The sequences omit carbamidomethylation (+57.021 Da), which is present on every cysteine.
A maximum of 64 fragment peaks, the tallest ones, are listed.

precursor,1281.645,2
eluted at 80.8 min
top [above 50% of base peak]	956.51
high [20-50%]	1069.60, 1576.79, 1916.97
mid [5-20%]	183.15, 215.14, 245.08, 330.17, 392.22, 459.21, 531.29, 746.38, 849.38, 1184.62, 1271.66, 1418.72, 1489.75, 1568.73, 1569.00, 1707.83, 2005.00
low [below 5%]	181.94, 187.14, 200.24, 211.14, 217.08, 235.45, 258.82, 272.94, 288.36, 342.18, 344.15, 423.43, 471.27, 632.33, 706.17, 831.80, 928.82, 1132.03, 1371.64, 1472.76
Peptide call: TLDEVSPLMSAFSDIPINTNIER
Match confidence: confident, 99%
Modified residues: none
Formula: C111H180N28O39S
Calculated mass: 2561.2683 Da
Share of listed intensity explained: 72%
Cleavages seen: 15 of 22
Protein match: FERM domain-containing protein (A0A5K4F9X8)
Location: 515-537
Organism: Schistosoma mansoni
Precursor neutral mass: 2561.275 Da
Assigned peaks:
ion	m/z
internal PL-CO	183.15
a2	187.14
internal PL	211.14
b2	215.14
internal DE-CO	217.08
internal DE	245.08
b3	330.17
internal PLM	342.18
internal DEV	344.15
b4	459.21
y4	531.29
y5	632.33
y6	746.38
y8	956.51
y9	1069.60
y10	1184.62
y11	1271.66
y12	1418.72
y13	1489.75
y14	1576.79
y15	1707.83
y18	2005.00

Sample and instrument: Species: Schistosoma mansoni. Sample details: material: esophageal fragment; time: adult, 45 days after mouse infection. The protein sample was treated with trypsin for digestion.